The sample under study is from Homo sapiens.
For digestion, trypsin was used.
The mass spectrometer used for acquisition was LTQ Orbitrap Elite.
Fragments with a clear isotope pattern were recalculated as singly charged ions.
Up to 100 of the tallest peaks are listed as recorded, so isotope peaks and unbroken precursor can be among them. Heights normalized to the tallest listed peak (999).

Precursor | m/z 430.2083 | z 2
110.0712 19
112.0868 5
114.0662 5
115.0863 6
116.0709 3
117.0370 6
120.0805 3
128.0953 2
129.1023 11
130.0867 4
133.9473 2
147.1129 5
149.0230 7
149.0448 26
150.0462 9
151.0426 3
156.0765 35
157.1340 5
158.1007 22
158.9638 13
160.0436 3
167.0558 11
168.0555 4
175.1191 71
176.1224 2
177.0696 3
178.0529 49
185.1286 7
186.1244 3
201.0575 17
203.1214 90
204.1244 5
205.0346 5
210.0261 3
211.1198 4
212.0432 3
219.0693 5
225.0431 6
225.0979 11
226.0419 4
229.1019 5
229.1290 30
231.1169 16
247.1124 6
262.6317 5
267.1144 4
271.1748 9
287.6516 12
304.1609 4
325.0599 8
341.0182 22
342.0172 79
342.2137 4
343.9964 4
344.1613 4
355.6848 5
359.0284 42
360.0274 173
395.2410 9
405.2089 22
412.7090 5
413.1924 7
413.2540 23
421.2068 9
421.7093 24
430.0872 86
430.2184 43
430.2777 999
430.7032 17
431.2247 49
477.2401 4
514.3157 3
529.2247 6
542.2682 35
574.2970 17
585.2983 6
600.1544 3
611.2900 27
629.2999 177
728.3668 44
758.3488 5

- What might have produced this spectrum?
  MVSHTER [very strong]

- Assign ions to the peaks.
  629.2999	y5
203.1214	a2
175.1191	y1
728.3668	y6
542.2682	y4
611.2900	y5-H2O
405.2089	y3
110.0712	H immonium
231.1169	b2
421.2068	p-H2O++
112.0868	R-NH3 immonium
355.6848	y6-H2O++
204.1244	a2 M+1
262.6317	y4-H2O++
304.1609	y2
176.1224	y1 M+1

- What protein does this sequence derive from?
  Interleukin enhancer-binding factor 3 (ILF3, Q12906), residues 34 to 40.

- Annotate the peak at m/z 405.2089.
  Ion y3 is the peak at m/z 405.2089: the last 3 residues (TER), charge 1+.

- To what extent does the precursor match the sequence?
  +0.3 ppm, based on a calculated m/z of 430.2082.

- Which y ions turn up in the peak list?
  y1, y2, y3, y4, y5 and y6.